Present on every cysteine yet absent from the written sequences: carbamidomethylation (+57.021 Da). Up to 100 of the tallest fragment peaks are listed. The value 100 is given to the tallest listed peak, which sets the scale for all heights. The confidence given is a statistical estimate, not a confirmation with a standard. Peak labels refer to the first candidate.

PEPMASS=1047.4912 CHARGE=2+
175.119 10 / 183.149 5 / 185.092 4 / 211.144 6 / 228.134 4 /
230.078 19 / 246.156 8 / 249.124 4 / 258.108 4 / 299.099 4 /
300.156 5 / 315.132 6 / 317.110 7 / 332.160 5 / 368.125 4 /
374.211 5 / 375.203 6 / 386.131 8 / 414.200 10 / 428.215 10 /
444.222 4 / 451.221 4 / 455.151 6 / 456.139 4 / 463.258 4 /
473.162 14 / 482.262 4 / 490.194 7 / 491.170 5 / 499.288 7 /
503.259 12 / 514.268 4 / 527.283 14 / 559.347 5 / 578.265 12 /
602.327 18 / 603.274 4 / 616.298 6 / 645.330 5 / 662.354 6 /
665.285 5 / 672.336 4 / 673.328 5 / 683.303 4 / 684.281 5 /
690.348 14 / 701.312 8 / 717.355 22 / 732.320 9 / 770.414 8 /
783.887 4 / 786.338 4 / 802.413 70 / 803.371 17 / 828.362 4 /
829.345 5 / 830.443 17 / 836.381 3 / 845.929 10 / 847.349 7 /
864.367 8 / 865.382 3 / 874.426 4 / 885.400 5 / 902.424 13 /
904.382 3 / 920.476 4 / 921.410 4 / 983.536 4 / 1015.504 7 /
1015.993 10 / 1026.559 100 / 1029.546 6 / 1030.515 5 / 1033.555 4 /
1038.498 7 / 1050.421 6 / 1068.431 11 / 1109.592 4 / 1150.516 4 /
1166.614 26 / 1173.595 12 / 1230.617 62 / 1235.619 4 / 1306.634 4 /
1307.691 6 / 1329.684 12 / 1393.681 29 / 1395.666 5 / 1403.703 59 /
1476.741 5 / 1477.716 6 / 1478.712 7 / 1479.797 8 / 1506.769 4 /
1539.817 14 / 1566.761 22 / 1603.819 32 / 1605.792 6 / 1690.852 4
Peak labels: 175.12 is y1, 246.16 is y2, 375.20 is y3, 503.26 is y4, 602.33 is y5, 717.36 is y6, 830.44 is y7, 1026.56 is y9, 1173.60 is y10, 1230.62 is y11, 1393.68 is y12, 1506.77 is y13, 1603.82 is y14, 802.41 is y14^2, 1690.85 is y15, 845.93 is y15^2, 230.08 is b2, 317.11 is b3, 491.17 is b5, 701.31 is b7, 864.37 is b8, 1068.43 is b10, 1109.59 is y10-64, 1166.61 is y11-64, 1329.68 is y12-64, 1539.82 is y14-64, 770.41 is y14-64^2, 299.10 is b3-18, 386.13 is b4-18, 473.16 is b5-18, 683.30 is b7-18, 684.28 is b7-17, 847.35 is b8-17, 1050.42 is b10-18, 836.38 is a8, 1015.50 is precursor-64^2, 1038.50 is precursor-18^2, 183.15 is int(PL-28), 185.09 is int(SP), 211.14 is int(PL), 228.13 is int(VQ), 258.11 is int(QE), 374.21 is int(PLY), 428.22 is int(VQEA), 578.27 is int(PLYGM(+15.99))
Best hit: NDSSSPLYGM(+15.99)PVLDVQEAR [0.99]
Mods: oxidation on M10 | Formula: C88H140N24O33S | Theoretical neutral mass: 2092.9735 Da | Precursor error: -2.7 ppm | Matched intensity: 63% | Bonds covered: 16 of 18 | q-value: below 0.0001 | Neutral mass: 2092.968 Da | Residues whose order the peaks leave open: N1-D2, P11-V12

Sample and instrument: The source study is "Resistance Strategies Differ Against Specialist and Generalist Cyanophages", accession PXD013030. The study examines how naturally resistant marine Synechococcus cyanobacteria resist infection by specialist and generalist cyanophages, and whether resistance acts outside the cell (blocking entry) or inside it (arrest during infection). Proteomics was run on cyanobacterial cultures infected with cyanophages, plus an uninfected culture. The sample: organism: Synechococcus; treatment: cyanophage infection. Proteins were cut into peptides with trypsin. The spectra come from Q Exactive, and fragmentation was by HCD.